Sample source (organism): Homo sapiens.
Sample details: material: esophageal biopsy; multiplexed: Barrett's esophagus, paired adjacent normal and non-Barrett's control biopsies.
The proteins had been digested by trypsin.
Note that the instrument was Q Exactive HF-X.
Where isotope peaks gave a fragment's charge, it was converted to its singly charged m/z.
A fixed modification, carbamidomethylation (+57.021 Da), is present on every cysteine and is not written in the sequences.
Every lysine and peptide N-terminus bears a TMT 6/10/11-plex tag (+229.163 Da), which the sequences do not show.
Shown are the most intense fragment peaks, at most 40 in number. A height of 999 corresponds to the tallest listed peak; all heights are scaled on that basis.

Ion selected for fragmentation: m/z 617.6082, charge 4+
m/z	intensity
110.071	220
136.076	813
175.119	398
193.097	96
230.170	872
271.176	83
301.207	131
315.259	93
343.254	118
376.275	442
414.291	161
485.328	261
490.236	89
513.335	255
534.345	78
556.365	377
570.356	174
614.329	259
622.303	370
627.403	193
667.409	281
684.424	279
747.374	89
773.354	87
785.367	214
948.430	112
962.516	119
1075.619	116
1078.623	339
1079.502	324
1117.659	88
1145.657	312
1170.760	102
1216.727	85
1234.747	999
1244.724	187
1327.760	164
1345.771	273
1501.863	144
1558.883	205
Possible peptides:
* VGGKESEVTVGGLEPGHK (99%)
PTMs: only the fixed ones; Formula: C100[13C]12H186N25[15N]3O33; Calculated monoisotopic mass: 2466.4051 Da; Precursor error: -0.6 ppm; Intensity explained: 37%; Source protein: Tenascin-X (TNXB, P22105); Observed mass: 2466.404 Da; Stretches of unproven order: V1-E7, V10-G11, L13-E14
Ions assigned: y1 376.275, y2 513.335, y3 570.356, y4 667.409, b7 1145.657, b8 1244.724, b9 1345.771, b11 1501.863, b12 1558.883, b9-H2O 1327.760, a7 1117.659, a8 1216.727, imm H 110.071, tag ion 230.170